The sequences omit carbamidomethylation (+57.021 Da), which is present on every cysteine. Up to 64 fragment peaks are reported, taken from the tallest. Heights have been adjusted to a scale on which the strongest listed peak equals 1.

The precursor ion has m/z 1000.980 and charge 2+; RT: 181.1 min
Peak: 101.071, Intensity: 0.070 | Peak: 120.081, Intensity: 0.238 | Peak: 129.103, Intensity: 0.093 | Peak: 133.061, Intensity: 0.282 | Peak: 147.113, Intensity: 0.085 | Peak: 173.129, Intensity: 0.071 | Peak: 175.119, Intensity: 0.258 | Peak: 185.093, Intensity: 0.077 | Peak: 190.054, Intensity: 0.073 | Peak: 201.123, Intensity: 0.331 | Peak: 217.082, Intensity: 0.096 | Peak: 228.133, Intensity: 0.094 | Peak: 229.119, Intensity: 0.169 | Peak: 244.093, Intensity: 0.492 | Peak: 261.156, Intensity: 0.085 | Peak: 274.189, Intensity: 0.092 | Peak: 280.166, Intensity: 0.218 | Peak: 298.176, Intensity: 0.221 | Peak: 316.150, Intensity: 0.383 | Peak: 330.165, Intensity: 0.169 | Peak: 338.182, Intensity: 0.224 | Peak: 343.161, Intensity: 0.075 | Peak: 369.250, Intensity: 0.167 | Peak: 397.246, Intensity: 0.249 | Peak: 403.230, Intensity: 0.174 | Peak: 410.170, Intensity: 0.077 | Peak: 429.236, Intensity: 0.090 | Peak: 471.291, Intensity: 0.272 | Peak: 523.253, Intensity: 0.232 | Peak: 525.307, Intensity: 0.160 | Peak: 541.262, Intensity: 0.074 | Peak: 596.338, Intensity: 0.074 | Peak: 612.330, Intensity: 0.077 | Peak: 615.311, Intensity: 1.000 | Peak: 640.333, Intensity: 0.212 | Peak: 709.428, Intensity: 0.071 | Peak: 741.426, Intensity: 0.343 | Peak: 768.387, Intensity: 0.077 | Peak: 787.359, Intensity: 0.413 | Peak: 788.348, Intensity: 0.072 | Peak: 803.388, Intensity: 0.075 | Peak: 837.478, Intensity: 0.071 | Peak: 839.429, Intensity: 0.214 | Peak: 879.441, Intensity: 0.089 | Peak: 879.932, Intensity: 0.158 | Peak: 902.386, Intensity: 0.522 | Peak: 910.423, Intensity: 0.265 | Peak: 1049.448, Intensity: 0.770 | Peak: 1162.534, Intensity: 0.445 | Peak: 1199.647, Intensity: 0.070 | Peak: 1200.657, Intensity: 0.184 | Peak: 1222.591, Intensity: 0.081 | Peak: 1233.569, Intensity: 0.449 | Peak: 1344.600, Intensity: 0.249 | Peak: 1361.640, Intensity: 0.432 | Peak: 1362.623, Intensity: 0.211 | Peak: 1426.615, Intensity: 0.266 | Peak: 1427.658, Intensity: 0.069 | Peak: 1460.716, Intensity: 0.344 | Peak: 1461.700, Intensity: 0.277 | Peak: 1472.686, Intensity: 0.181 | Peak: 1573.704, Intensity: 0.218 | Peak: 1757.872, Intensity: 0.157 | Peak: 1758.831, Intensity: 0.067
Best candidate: DQPSLVQAIFN[Deamidated]GDPDEVR
Reliability: 0.99
Modified residues: deamidation on N11; Formula: C86H133N23O32; Bonds covered: 12 of 17; Measured neutral mass: 1999.945 Da
Ion assignments: 101.071 immonium Q | 120.081 immonium F | 173.129 int SL-CO | 175.119 y1 | 185.093 int PS | 201.123 int SL | 228.133 int VQ | 229.119 int EV | 244.093 b2 | 274.189 y2 | 280.166 int PSL-H2O | 298.176 int PSL | 397.246 int PSLV | 403.230 y3 | 410.170 b4-H2O | 523.253 b5-H2O | 525.307 int PSLVQ | 541.262 b5 | 596.338 int PSLVQA | 615.311 y5 | 640.333 b6 | 768.387 b7 | 787.359 y7 | 839.429 b8 | 879.441 y16 2+ | 902.386 y8 | 1049.448 y9 | 1162.534 y10 | 1233.569 y11 | 1344.600 y12-NH3 | 1361.640 y12 | 1460.716 y13 | 1757.872 y16

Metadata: Origin (species): Homo sapiens. Recorded for this sample: material: cell line. Protein cleavage by trypsin. Method used for fragmentation: HCD.